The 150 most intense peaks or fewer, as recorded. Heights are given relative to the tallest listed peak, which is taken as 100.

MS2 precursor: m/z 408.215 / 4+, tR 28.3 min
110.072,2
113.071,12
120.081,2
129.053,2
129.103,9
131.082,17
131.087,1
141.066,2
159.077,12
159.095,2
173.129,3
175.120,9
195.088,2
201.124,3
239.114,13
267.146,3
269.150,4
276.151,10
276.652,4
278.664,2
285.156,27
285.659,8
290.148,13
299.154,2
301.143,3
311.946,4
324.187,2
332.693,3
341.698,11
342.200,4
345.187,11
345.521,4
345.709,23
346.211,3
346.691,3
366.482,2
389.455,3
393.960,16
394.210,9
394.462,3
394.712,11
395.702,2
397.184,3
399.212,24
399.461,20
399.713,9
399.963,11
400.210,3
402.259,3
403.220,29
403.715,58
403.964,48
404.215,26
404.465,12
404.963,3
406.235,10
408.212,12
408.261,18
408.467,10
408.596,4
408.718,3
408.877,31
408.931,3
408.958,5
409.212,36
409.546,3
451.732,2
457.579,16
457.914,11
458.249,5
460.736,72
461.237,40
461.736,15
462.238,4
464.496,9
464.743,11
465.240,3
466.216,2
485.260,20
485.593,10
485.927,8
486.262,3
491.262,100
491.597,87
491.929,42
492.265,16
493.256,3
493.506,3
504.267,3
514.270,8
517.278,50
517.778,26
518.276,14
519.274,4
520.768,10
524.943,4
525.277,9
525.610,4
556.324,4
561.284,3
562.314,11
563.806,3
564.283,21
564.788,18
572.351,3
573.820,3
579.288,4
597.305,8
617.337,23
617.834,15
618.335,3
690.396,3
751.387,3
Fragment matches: 175.120 (y1 +R), 562.314 (y4 +MQK), 345.709 (y5++ +K), 403.220 (y6++ +D), 269.150 (y6+++), 460.736 (y7++ +D), 517.278 (y8++ +L), 345.187 (y8+++), 573.820 (y9++ +L), 617.337 (y10++ +S), 457.579 (y11+++ +H), 491.262 (y12+++ +T), 524.943 (y13+++ +T), 393.960 (y13++++), 159.077 (b2 +GT), 397.184 (b4 +TH), 597.305 (b6 +SL), 299.154 (b6++), 394.712 (y6-NH3++), 451.732 (y7-H2O++), 141.066 (b2-H2O), 579.288 (b6-H2O), 290.148 (b6-H2O++), 346.691 (b7-H2O++), 131.082 (a2), 403.715 (p-H2O++++), 403.964 (p-NH3++++), 173.129 (internal-SL-CO), 201.124 (internal-SL), 239.114 (internal-TH), 110.072 (imm. H), 345.521 (y8+++ iso1), 346.211 (y5++ iso1), 394.210 (y13++++ iso1), 394.462 (y13++++ iso2), 404.215 (p-NH3++++ iso1), 404.465 (p-NH3++++ iso2), 457.914 (y11+++ iso1), 458.249 (y11+++ iso2), 461.237 (y7++ iso1), 461.736 (y7++ iso2), 462.238 (y7++ iso3), 491.597 (y12+++ iso1), 491.929 (y12+++ iso2), 492.265 (y12+++ iso3), 517.778 (y8++ iso1), 518.276 (y8++ iso2), 617.834 (y10++ iso1), 618.335 (y10++ iso2)
Top candidate: GTTHSLLDDKMQKR [99%]
Mods: none
Theoretical neutral mass: 1628.8304 Da
Backbone bonds with an ion: 11 of 13
Residues whose order the peaks leave open: M11-K13

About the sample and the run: The sample derives from Homo sapiens. enzyme=trypsin. Fragmentation was carried out by HCD.